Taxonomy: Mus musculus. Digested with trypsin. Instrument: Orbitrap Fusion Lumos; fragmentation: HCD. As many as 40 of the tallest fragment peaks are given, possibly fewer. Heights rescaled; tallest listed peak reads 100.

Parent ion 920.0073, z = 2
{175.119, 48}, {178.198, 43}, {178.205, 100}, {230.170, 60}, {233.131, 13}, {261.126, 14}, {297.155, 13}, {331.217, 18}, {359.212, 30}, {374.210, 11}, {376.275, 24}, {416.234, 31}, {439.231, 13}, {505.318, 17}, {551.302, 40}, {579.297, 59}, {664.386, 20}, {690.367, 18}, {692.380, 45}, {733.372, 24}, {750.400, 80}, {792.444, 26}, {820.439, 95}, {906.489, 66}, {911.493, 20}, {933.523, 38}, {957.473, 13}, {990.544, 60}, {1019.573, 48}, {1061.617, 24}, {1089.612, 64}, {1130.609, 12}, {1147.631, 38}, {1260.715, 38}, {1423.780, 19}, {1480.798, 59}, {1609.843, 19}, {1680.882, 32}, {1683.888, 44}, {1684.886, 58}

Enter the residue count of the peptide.
It contains 15 residues.

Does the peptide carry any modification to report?
Yes, the peptide bears a TMT 6/10/11-plex tag on the N-terminus.

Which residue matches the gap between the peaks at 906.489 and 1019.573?
gap=113.084; residue=leucine or isoleucine (L/I); residue mass=113.084

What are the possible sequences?
(+229.16)-EGYLQIGVPAQAAHR, probability 0.99

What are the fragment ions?
y(1) 175.119, y(7) 750.400, y(9) 906.489, y(10) 1019.573, y(11) 1147.631, y(12) 1260.715, y(13) 1423.780, y(14) 1480.798, b(1) 359.212, b(2) 416.234, b(3) 579.297, b(4) 692.380, b(5) 820.439, b(6) 933.523, b(7) 990.544, b(8) 1089.612, y(7)-NH3 733.372, y(11)-NH3 1130.609, a(1) 331.217, a(3) 551.302, a(4) 664.386, a(5) 792.444, a(8) 1061.617, parent-NH3^2+ 911.493, int PAQ 297.155, int PAQAA 439.231, whole tag 230.170

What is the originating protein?
Liver carboxylesterase 1 (Ces1, Q8VCC2), residues 522 to 536.

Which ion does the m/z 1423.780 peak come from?
The ion y(13) accounts for m/z 1423.780: the last 13 residues (YLQIGVPAQAAHR), charge 1+.

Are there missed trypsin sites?
It has none.

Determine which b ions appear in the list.
b1, b2, b3, b4, b5, b6, b7 and b8.